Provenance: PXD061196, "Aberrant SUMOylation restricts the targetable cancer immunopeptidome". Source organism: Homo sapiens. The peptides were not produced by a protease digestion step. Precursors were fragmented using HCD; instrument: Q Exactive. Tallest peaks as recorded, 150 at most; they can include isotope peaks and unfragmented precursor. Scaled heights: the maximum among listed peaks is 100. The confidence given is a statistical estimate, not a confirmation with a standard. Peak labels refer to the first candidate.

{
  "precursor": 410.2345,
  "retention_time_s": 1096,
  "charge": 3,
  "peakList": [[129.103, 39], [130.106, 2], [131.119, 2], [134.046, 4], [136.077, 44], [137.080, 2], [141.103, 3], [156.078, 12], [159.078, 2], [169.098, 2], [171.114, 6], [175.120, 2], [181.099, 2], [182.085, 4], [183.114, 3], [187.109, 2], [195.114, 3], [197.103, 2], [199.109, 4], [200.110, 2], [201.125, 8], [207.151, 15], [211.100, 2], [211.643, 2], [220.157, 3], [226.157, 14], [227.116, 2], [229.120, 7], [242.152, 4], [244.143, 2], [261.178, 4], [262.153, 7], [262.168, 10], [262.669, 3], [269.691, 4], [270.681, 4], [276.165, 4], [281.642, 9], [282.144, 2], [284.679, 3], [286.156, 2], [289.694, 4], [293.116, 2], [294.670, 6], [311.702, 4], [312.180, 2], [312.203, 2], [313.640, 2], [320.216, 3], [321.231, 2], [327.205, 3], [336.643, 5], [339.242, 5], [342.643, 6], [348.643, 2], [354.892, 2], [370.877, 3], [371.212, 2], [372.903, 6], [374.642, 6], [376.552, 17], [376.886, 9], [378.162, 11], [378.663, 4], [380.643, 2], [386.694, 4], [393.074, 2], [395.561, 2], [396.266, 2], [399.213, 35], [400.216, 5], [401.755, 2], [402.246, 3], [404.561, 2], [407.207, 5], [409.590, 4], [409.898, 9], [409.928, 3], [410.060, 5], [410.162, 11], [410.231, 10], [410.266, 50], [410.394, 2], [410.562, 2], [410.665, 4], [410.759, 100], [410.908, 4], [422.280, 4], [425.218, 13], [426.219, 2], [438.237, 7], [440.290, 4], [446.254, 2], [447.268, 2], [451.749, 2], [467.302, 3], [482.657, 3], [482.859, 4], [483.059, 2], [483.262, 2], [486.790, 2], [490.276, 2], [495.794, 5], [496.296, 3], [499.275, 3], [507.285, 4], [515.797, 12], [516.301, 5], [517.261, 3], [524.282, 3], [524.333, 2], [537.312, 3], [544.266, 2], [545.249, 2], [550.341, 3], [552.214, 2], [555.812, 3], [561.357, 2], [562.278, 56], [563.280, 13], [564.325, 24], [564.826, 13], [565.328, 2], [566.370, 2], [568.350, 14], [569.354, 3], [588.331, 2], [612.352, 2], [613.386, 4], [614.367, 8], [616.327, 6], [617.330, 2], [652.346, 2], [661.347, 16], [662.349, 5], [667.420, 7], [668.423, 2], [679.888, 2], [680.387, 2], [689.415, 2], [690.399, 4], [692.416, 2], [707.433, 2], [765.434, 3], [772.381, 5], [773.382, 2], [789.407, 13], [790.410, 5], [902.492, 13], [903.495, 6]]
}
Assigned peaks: 156.078 -> y1 +H | 312.180 -> y2 +R | 399.213 -> y3 +S | 200.110 -> y3^2 | 562.278 -> y4 +Y | 281.642 -> y4^2 | 661.347 -> y5 +V | 789.407 -> y6 +Q | 902.492 -> y7 +I | 451.749 -> y7^2 | 515.797 -> y8^2 +K | 564.325 -> y9^2 +P | 376.552 -> y9^3 | 199.109 -> b2 +TP | 327.205 -> b3 +K | 440.290 -> b4 +I | 568.350 -> b5 +Q | 284.679 -> b5^2 | 667.420 -> b6 +V | 537.312 -> b9^2 +YSR | 544.266 -> y4-18 | 545.249 -> y4-17 | 772.381 -> y6-17 | 386.694 -> y6-17^2 | 507.285 -> y8-17^2 | 555.812 -> y9-17^2 | 181.099 -> b2-18 | 422.280 -> b4-18 | 211.643 -> b4-18^2 | 550.341 -> b5-18 | 276.165 -> b5-17^2 | 171.114 -> a2 | 404.561 -> prec-17^3 | 226.157 -> int(PK) | 242.152 -> int(IQ) | 244.143 -> int(SR) | 339.242 -> int(PKI) | 407.207 -> int(YSR) | 467.302 -> int(PKIQ) | 566.370 -> int(PKIQV) | 136.077 -> immonium Y | 137.080 -> immonium Y isotope | 282.144 -> y4^2 isotope | 376.886 -> y9^3 isotope | 400.216 -> y3 isotope | 516.301 -> y8^2 isotope | 563.280 -> y4 isotope | 564.826 -> y9^2 isotope | 565.328 -> y9^2 2nd isotope | 569.354 -> b5 isotope | 662.349 -> y5 isotope | 668.423 -> b6 isotope | 773.382 -> y6-17 isotope | 790.410 -> y6 isotope | 903.495 -> y7 isotope
ID: TPKIQVYSRH (prob. 0.99)
Mods: none | Calculated monoisotopic mass: 1227.6724 Da | Precursor mass error: +7.5 ppm | Backbone bonds with an ion: 9 of 9 | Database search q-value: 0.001